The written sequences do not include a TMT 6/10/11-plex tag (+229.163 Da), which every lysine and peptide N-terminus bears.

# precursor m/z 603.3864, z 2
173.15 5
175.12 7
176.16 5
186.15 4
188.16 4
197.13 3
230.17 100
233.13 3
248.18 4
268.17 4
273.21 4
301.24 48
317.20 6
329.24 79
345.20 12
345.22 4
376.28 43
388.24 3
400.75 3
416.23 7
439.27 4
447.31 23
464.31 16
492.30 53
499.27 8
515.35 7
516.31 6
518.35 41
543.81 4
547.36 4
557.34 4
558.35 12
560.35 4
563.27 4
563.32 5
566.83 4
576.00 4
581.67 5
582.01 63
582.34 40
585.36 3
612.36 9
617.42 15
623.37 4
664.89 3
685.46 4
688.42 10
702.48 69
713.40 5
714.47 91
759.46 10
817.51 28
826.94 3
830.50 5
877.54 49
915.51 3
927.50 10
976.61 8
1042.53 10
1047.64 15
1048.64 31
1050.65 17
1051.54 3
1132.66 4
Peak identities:
376.28  y1 +K
447.31  y2 +A
518.35  y3 +A
617.42  y4 +V
714.47  y5 +P
877.54  y6 +Y
439.27  y6++
329.24  b1 +V
492.30  b2 +Y
688.42  b4 +PV
759.46  b5 +A
830.50  b6 +A
301.24  a1
464.31  a2
197.13  int. PV
268.17  int. PVA
230.17  cleaved tag
Leading candidate: VYPVAAK [99%]
Modifications: only the fixed ones | Molecular formula: C52[13C]8H98N10[15N]2O13 | Monoisotopic mass: 1204.7585 Da | Precursor error: -0.2 ppm | Matched intensity: 56% | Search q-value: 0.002 | Observed mass: 1204.758 Da | Termini: one end was not made by the enzyme | Order not fixed by the main ion series: none

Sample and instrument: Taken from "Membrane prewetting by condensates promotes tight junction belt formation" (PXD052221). Species sampled: Canis lupus familiaris. APEX2 biotin-phenol labelling, SP3 digestion with trypsin, TMT10plex labelling, high-pH fractionation into 6 fractions, nanoLC on Orbitrap Fusion Lumos, data-dependent acquisition. Sample conditions: strain: MDCK-II. Digestion enzyme: trypsin. These spectra were measured on Orbitrap Fusion Lumos.